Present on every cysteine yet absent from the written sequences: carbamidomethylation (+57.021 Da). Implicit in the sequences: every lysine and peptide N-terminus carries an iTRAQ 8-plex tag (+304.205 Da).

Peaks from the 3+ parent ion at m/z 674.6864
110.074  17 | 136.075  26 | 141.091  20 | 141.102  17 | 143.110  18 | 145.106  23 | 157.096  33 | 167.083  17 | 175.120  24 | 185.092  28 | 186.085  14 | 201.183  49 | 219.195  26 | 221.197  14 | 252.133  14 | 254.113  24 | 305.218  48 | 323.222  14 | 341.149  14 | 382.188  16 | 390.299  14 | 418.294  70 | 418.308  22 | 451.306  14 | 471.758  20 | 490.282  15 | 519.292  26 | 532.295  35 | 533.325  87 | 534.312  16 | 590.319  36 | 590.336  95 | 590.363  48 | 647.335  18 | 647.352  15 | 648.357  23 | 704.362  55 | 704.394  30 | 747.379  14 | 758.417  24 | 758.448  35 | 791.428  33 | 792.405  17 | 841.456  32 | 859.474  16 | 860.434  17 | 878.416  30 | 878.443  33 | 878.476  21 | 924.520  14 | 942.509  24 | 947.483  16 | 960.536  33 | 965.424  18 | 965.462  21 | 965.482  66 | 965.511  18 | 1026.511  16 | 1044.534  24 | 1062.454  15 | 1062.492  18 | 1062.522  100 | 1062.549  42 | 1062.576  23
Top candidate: LN(+0.98)GPATTPSSSGGATATAR
Confidence in the match: 99%
Formula: C76[13C]7H140N25[15N]O32 | Share of listed intensity explained: 46% | Cleavages seen: 13 of 18 | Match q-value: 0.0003 | Source protein: ELYS-like domain-containing protein (Ahy_Scaffold1g107096, A0A444WUK4)
Peak identities:
m/z 157.096: int(PS-CO)
m/z 167.083: int(PS-H2O)
m/z 175.120: y1+
m/z 185.092: int(PS)
m/z 341.149: int(N(+0.98)GPA)
m/z 390.299: a1+
m/z 418.294: b1+
m/z 519.292: y5+
m/z 533.325: b2+
m/z 590.319: y6+
m/z 590.336: b3+
m/z 647.352: y7+
m/z 704.362: y8+
m/z 758.448: b5+
m/z 841.456: b6-H2O+
m/z 859.474: b6+
m/z 860.434: y10-H2O+
m/z 878.443: y10+
m/z 942.509: b7-H2O+
m/z 960.536: b7+
m/z 965.462: y11+
m/z 1062.522: y12+

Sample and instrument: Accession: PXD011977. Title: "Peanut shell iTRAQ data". Sample: Arachis hypogaea. Proteins were cut into peptides with trypsin. Measured on TripleTOF 5600.